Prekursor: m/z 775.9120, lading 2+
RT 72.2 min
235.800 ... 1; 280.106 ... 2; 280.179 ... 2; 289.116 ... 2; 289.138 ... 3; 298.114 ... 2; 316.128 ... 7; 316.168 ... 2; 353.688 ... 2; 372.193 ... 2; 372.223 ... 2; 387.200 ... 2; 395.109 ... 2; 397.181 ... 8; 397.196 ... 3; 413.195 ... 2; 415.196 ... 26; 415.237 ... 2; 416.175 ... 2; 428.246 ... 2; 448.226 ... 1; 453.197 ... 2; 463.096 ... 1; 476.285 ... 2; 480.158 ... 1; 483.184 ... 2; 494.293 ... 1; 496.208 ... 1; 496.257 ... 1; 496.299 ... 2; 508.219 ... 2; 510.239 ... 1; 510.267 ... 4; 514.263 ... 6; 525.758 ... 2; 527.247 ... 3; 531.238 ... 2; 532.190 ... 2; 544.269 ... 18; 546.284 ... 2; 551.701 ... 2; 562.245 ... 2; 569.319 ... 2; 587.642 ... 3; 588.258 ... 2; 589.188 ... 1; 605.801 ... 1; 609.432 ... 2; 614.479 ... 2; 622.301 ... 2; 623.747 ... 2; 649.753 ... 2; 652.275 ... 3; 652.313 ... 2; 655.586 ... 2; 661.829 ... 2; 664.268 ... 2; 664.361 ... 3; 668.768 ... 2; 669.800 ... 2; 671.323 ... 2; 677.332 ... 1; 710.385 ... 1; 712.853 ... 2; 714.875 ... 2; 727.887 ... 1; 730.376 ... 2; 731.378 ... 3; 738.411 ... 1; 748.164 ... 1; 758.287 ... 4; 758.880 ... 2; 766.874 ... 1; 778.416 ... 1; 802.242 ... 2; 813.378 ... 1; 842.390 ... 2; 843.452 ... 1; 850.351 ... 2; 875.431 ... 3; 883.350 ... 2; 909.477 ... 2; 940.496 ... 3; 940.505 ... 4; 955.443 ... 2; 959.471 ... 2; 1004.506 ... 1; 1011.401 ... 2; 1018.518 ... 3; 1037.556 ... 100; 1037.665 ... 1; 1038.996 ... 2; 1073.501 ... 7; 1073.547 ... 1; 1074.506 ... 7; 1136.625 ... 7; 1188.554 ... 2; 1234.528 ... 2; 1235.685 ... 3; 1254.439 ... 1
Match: EWVVPPISVPENGK (0.99)
Modifications: none
Chemical formula: C72H111N17O21
Calculated mass: 1549.8140 Da
Error: -3.0 ppm
Explained intensity: 53%
Species: Bos taurus
Observed mass: 1549.809 Da
Fragment matches:
ion	m/z
y5	544.269
y7	730.376
y8	843.452
y9	940.505
y10	1037.556
y11	1136.625
y12	1235.685
b2	316.128
b3	415.196
b4	514.263
y5-NH3	527.247
b2-H2O	298.114
b3-H2O	397.181
b4-H2O	496.257
a3	387.200
internal PPISV	494.293

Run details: The material is from Bos taurus. The sample: material: pool of 4 embryos; time: 4-6 cell stage. The proteins underwent trypsin digestion. Data were collected on timsTOF.